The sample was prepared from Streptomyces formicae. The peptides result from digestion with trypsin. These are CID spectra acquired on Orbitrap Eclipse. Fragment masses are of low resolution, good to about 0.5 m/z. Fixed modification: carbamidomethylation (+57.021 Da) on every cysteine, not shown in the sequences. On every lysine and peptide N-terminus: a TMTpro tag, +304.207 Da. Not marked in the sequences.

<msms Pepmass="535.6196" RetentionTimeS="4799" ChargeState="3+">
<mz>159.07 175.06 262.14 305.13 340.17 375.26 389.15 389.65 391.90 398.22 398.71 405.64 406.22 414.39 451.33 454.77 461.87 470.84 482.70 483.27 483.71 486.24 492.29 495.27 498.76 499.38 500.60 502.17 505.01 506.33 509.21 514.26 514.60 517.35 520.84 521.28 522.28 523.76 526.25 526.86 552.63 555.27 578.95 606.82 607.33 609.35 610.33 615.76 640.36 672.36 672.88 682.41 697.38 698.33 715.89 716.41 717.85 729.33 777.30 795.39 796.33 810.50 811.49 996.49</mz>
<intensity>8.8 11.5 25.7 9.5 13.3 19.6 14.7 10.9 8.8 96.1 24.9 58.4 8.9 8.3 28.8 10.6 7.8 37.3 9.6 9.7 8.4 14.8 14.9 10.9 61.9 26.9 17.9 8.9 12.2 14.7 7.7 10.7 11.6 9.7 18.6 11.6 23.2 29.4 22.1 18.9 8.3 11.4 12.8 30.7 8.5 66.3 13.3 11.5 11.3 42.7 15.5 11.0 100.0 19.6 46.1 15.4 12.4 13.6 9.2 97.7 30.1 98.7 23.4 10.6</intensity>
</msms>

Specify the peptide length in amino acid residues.
It has 11 residues.

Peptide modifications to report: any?
Modified: yes (oxidation on M8).

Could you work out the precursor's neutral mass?
1603.837 Da, from (m/z − 1.00728) × 3.

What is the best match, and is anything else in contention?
{"AYTGIWSM[+15.9949]LSR": "99%"}

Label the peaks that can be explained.
159.07 immonium W, 175.06 y1, 262.14 y2, 305.13 y5^2+, 375.26 y3, 398.22 y6^2+, 405.64 b5^2+, 454.77 y7^2+, 483.27 y8^2+, 498.76 b6^2+, 521.28 b2-H2O, 522.28 y4, 609.35 y5, 610.33 y5 isotope, 615.76 b8^2+ or y10^2+, 640.36 b3, 672.36 b9^2+, 697.38 b4, 698.33 b4 isotope, 715.89 b10^2+, 795.39 y6, 796.33 y6 isotope, 810.50 b5, 811.49 b5 isotope, 996.49 b6